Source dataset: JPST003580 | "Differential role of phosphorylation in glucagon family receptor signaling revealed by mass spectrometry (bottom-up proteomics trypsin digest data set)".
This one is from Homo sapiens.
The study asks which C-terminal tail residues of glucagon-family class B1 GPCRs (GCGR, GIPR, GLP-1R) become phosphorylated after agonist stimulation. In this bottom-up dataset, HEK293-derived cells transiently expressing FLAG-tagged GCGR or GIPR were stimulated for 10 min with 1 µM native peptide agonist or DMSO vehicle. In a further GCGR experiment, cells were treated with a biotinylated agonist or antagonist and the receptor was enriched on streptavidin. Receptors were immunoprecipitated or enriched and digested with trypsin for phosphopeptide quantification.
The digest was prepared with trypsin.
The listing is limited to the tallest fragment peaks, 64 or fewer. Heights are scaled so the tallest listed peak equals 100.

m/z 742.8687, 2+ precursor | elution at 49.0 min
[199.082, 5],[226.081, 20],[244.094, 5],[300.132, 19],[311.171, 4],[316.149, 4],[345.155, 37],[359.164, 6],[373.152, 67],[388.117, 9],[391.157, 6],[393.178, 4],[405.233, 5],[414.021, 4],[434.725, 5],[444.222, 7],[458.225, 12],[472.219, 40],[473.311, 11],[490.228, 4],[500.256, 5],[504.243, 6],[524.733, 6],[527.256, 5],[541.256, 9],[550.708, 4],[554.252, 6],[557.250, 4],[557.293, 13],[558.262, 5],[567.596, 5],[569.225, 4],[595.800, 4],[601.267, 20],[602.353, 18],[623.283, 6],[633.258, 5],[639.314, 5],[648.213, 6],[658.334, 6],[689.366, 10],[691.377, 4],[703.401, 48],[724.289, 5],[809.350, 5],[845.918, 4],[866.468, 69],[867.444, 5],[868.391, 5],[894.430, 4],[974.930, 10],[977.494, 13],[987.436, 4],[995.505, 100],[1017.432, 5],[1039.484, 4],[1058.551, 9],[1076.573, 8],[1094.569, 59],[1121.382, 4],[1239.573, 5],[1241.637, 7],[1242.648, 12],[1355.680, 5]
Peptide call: E[Carbamidomethyl]GFVEYTEQVVK (0.25); or [Carbamidomethyl]-EGFVEYTEQVVK (0.15)
Fragment annotation, taking the likeliest candidate:
473.311 y4
602.353 y5
703.401 y6
866.468 y7
995.505 y8
1094.569 y9
1241.637 y10
244.094 b2
391.157 b3
490.228 b4
1239.573 b10
977.494 y8-H2O
1076.573 y9-H2O
226.081 b2-H2O
373.152 b3-H2O
472.219 b4-H2O
601.267 b5-H2O
458.225 internal TEQV